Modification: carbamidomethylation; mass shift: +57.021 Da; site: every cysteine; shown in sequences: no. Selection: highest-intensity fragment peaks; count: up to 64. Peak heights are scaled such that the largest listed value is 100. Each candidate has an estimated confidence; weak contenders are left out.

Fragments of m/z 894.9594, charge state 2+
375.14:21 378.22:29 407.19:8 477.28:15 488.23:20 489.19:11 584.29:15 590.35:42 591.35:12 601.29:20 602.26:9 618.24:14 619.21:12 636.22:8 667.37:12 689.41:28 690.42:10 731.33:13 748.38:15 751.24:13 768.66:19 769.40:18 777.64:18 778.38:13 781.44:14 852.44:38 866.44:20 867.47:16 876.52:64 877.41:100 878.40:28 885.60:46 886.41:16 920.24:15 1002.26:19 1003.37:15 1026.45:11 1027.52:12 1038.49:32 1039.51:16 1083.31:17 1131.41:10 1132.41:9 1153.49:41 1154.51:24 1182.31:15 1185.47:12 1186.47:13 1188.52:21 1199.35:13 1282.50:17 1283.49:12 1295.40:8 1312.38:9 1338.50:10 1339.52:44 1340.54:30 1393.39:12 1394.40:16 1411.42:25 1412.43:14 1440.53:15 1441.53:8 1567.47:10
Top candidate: FSNTGEDWYVLVGVAK(+4.03)
Certainty: confident, 99%
Error: +0.6 ppm
Cleavages seen: 11 of 15
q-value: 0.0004
Protein: Splicing factor 3B subunit 3 (SF3B3, Q15393)
Location: 896-911
Protein's organism: Homo sapiens
Assigned peaks:
375.14 21 ?
378.22 29 y4
407.19 8 ?
477.28 15 y5
488.23 20 ?
489.19 11 ?
584.29 15 ?
590.35 42 y6
591.35 12 y6 13C
601.29 20 ?
602.26 9 ?
618.24 14 b6-H2O
619.21 12 ?
636.22 8 b6
667.37 12 ?
689.41 28 y7
690.42 10 y7 13C
731.33 13 ?
748.38 15 ?
751.24 13 b7
768.66 19 ?
769.40 18 ?
777.64 18 ?
778.38 13 ?
781.44 14 ?
852.44 38 y8
866.44 20 ?
867.47 16 ?
876.52 64 ?
877.41 100 ?
878.40 28 ?
885.60 46 precursor-H2O²⁺
886.41 16 ?
920.24 15 b8-NH3
1002.26 19 ?
1003.37 15 ?
1026.45 11 ?
1027.52 12 ?
1038.49 32 y9
1039.51 16 y9 13C
1083.31 17 b9-NH3
1131.41 10 ?
1132.41 9 ?
1153.49 41 y10
1154.51 24 y10 13C
1182.31 15 b10-NH3
1185.47 12 ?
1186.47 13 ?
1188.52 21 ?
1199.35 13 b10
1282.50 17 y11
1283.49 12 y11 13C
1295.40 8 b11-NH3
1312.38 9 b11
1338.50 10 ?
1339.52 44 y12
1340.54 30 y12 13C
1393.39 12 b12-H2O
1394.40 16 b12-NH3
1411.42 25 b12
1412.43 14 b12 13C
1440.53 15 y13
1441.53 8 y13 13C
1567.47 10 b14

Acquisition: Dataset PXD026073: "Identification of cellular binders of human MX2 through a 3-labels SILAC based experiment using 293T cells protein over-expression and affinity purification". Sampled organism(s): Homo sapiens. Sample details: strain: 293T; material: cell lysate; extract: streptavidin affinity purification. The protease used was trypsin. Spectrometer: LTQ Orbitrap Velos. Fragment masses are of low resolution, good to about 0.5 m/z.